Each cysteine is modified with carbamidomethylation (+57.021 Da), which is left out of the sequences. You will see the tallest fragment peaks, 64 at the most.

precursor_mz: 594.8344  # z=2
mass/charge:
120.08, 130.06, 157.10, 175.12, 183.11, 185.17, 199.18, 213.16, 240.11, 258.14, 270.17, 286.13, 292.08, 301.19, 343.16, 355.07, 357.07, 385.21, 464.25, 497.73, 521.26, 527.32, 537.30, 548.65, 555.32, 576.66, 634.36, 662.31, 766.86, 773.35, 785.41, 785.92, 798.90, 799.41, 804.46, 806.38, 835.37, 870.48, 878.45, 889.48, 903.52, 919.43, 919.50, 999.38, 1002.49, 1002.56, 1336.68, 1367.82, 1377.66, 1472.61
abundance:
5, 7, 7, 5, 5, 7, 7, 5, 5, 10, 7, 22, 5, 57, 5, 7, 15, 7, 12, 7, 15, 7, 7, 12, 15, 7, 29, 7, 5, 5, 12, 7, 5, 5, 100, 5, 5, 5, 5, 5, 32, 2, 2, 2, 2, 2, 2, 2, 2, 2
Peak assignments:
m/z 157.10: int VG
m/z 258.14: a3
m/z 286.13: b3
m/z 301.19: y3
m/z 385.21: b4
m/z 464.25: y4
m/z 521.26: y5
m/z 537.30: b6-H2O
m/z 555.32: b6
m/z 634.36: y6
m/z 804.46: y8
m/z 870.48: b9-H2O
m/z 903.52: y9
Peptide call: GDIVGIIGYPGK
Confidence: firm, 99%
Close rivals: none in contention
Chemical formula: C55H89N13O16
Error: -0.7 ppm
Explained intensity: 61%
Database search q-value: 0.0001
Neutral mass: 1187.654 Da

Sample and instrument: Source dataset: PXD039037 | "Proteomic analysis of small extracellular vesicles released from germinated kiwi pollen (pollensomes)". Taxonomy: Actinidia chinensis. Recorded for this sample: material: extracellular vesicles from pollen; treatment: germinated pollen; medium: germination medium (10% sucrose, boric acid, calcium nitrate). Proteins were proteolysed with trypsin. Acquired on TripleTOF 6600.